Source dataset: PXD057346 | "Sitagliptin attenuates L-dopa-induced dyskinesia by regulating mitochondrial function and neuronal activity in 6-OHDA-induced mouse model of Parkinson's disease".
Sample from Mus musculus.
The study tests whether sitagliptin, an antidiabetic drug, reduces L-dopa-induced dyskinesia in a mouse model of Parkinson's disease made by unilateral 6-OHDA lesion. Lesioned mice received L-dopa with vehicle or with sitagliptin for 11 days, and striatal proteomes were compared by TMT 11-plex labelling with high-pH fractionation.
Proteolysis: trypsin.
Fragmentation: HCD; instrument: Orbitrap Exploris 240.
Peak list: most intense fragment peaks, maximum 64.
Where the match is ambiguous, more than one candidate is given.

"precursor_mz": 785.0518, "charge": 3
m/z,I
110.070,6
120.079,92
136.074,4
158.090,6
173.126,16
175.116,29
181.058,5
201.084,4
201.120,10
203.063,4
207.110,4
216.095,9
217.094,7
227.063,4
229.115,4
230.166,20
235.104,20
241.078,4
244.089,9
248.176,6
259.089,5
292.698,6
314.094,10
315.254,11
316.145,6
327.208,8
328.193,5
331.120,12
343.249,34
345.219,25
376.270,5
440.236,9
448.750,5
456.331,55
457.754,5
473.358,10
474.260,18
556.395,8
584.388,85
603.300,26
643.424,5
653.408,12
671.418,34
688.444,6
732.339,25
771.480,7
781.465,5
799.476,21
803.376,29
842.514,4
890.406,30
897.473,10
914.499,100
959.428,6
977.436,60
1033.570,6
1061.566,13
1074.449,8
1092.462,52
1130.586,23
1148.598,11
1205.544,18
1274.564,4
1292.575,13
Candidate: [+229.1629]-ILQSQDFSLDSSAEEEGLR
Match confidence: almost certain
Competing matches: -
Mods: a TMT 6/10/11-plex tag on the N-terminus
Formula: C97[13C]4H162N25[15N]O38
Monoisotopic mass: 2352.1648 Da
Intensity explained: 92%
Bonds covered: 17 of 18
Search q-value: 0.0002
Source protein: EEIG family member 2 (Eeig2, Q8BQS4)
Protein positions: 289-307
Protein's organism: Mus musculus
Neutral mass: 2352.134 Da
Residues the ladder does not order: G17-L18
Peaks accounted for: 914.50 b6, 120.08 imm F, 584.39 b3, 977.44 y9, 456.33 b2, 1092.46 y10, 343.25 b1, 671.42 b4, 890.41 y8, 175.12 y1, 803.38 y7, 603.30 y5, 345.22 y3, 732.34 y6, 1130.59 b8-H2O, 799.48 b5, 235.10 FS internal, 230.17 cleaved tag, 474.26 y4, 1205.54 y11, 173.13 SL-CO internal, 1292.58 y12, 1061.57 b7, 331.12 SQD internal, 653.41 b4-H2O, 1148.60 b8, 315.25 a1, 897.47 b6-NH3, 201.12 SL internal, 244.09 QD internal, 216.10 QS internal, 1074.45 y10-H2O, 327.21 y3-H2O, 556.40 a3, 771.48 a5, 217.09 FS-H2O internal, 158.09 y1-NH3, 316.15 SLD internal, 1033.57 a7, 959.43 y9-H2O, 781.47 b5-H2O, 328.19 y3-NH3, 643.42 a4, 259.09 EE internal, 207.11 FS-CO internal, 1274.56 y12-H2O, 229.12 LD internal, 201.08 AE internal, 241.08 EE-H2O internal, 203.06 DS internal